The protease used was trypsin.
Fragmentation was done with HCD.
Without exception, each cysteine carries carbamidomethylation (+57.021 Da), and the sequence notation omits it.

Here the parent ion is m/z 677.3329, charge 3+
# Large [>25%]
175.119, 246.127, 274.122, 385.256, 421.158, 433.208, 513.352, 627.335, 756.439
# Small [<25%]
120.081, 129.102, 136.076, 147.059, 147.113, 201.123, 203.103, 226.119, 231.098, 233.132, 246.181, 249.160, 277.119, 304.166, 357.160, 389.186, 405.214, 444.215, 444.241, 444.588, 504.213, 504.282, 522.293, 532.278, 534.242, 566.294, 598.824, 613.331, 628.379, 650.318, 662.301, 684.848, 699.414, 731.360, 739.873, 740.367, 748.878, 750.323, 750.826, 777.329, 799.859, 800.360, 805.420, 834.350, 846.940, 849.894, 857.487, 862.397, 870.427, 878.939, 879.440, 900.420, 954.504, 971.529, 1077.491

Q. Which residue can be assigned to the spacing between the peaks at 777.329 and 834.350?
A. Between the peaks lies a gap of 57.021, matching glycine (G), for which the residue mass is 57.021.

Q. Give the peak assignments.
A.
147.059	a1
175.119	y1
226.119	int PQ
246.127	a2
274.122	b2
357.160	b3-64
385.256	y3
389.186	int M[Oxidation]IQ
421.158	b3
504.213	int M[Oxidation]IQD
513.352	y4
534.242	b4
598.824	y11(2+)
627.335	y12(2+)
628.379	y5
662.301	b5
684.848	y13(2+)
699.414	y6
739.873	y14-18(2+)
740.367	y14-17(2+)
748.878	y14(2+)
756.439	y7
777.329	b6
805.420	y15(2+)
834.350	b7
846.940	y16-64(2+)
857.487	y8
870.427	y16-17(2+)
878.939	y16(2+)
879.440	y16(2+) isotope
954.504	y9-17
971.529	y9

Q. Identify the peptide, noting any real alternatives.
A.
1. [Carbamyl]-MVM[Oxidation]IQDGPQNTGADKPLR (prob. 99%)